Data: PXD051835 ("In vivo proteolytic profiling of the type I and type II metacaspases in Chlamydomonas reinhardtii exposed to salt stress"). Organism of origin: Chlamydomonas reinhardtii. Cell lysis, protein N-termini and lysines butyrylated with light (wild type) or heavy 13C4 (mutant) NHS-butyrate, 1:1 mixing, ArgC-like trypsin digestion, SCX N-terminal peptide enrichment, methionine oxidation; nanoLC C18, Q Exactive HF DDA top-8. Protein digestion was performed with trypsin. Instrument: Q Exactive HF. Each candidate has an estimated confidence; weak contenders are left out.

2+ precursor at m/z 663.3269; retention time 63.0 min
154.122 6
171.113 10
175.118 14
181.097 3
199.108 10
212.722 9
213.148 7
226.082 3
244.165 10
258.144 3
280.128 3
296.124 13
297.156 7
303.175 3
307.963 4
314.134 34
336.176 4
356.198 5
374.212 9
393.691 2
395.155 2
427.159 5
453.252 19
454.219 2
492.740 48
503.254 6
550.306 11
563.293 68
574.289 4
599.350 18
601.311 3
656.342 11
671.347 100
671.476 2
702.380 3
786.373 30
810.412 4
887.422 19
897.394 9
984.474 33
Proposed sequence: QNVPTDPAEAQR - 0.99
Mods: none; Molecular formula: C54H88N18O21; Theoretical neutral mass: 1324.6371 Da; Error: +1.6 ppm; Share of listed intensity explained: 62%; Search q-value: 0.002; Protein match: RRM domain-containing protein (CHLRE_16g695450v5, A0A2K3CSA5); Precursor neutral mass: 1324.639 Da
Peak labels:
154.122 6 none
171.113 10 internal PT-CO
175.118 14 y1
181.097 3 internal PT-H2O
199.108 10 internal PT
212.722 9 none
213.148 7 none
226.082 3 b2-NH3
244.165 10 none
258.144 3 none
280.128 3 none
296.124 13 internal PTD-H2O
297.156 7 none
303.175 3 y2
307.963 4 none
314.134 34 internal PTD
336.176 4 y6²⁺
356.198 5 none
374.212 9 y3
393.691 2 y7²⁺
395.155 2 none
427.159 5 none
453.252 19 none
454.219 2 none
492.740 48 y9²⁺
503.254 6 y4
550.306 11 none
563.293 68 none
574.289 4 y5
599.350 18 none
601.311 3 none
656.342 11 none
671.347 100 y6
671.476 2 none
702.380 3 none
786.373 30 y7
810.412 4 none
887.422 19 y8
897.394 9 none
984.474 33 y9